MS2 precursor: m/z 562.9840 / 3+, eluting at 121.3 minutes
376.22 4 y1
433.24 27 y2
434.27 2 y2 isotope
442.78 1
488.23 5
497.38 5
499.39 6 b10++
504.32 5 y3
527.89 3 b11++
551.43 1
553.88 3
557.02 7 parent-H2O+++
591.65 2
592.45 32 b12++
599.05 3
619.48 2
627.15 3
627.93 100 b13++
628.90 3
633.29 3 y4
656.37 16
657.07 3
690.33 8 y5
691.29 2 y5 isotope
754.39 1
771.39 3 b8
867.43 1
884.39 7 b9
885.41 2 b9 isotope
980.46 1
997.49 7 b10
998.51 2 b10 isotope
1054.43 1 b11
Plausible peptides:
#1 NPFGNAGLLLGEAGK[TMT6plex], 0.99
Modifications: a TMT 6/10/11-plex tag on K15 | Theoretical neutral mass: 1685.9304 Da | Precursor mass error: -0.1 ppm | Share of listed intensity explained: 82% | Backbone bonds with an ion: 7 of 14 | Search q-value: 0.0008 | Source protein: Very long-chain specific acyl-CoA dehydrogenase, mitochondrial (ACADVL, P49748) | Protein's organism: Homo sapiens | Measured neutral mass: 1685.930 Da | Residues whose order the peaks leave open: N1-L8

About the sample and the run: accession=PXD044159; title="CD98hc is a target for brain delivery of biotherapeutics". Species sampled: Homo sapiens. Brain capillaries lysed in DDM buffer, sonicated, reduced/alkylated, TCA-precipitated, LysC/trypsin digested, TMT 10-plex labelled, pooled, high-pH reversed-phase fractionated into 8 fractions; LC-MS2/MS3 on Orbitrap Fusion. The proteins had been digested by trypsin. Measured on Orbitrap Fusion (CID). Fragment masses are of low resolution, good to about 0.5 m/z.